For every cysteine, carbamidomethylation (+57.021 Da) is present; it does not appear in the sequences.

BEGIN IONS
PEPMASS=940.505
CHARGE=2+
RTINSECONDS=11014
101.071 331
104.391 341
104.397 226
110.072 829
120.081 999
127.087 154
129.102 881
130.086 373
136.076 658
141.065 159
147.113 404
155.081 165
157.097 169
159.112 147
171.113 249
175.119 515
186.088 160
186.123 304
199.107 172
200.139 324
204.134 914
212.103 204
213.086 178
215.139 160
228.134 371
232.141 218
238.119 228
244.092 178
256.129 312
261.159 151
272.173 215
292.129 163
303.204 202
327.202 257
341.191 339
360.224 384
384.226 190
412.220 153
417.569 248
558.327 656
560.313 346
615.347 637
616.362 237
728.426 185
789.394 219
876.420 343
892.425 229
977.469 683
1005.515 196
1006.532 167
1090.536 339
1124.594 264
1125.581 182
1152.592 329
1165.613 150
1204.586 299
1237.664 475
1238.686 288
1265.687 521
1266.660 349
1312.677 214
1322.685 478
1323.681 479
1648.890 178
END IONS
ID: PSRPYGSFLFLGPTGVGK
Est. probability: 0.99
PTMs: none | Elemental formula: C89H134N22O23 | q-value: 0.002 | Source protein: Chaperone protein ClpB (clpB, Q7WHB6) | Protein positions: 600-617 | Organism: Bordetella bronchiseptica | Precursor neutral mass: 1878.995 Da | Specificity: one end was not made by the enzyme | Residues whose order the peaks leave open: P1-R3, P4-F8, P13-T14
Interpreted peaks:
147.113 → y1 +K
204.134 → y2 +G
303.204 → y3 +V
360.224 → y4 +G
558.327 → y6 +PT
615.347 → y7 +G
728.426 → y8 +L
341.191 → b3 +PSR
892.425 → b8
1005.515 → b9 +L
1152.592 → b10 +F
1265.687 → b11 +L
1322.685 → b12 +G
789.394 → b15++ +PTG
129.102 → y1-H2O
130.086 → y1-NH3
186.123 → y2-H2O
157.097 → a2
1124.594 → a10
1237.664 → a11
238.119 → GPT-H2O internal
256.129 → GPT internal
292.129 → GSF internal
412.220 → PTGVG internal
120.081 → F immonium
136.076 → Y immonium
1323.681 → b12 13C

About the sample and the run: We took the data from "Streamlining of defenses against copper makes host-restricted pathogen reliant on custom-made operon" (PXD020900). The origin of the sample is Bordetella bronchiseptica. Experimental condition: material: cells; medium: Stainer-Scholte medium. Enzyme used for proteolysis: trypsin. MS/MS acquired on Q Exactive.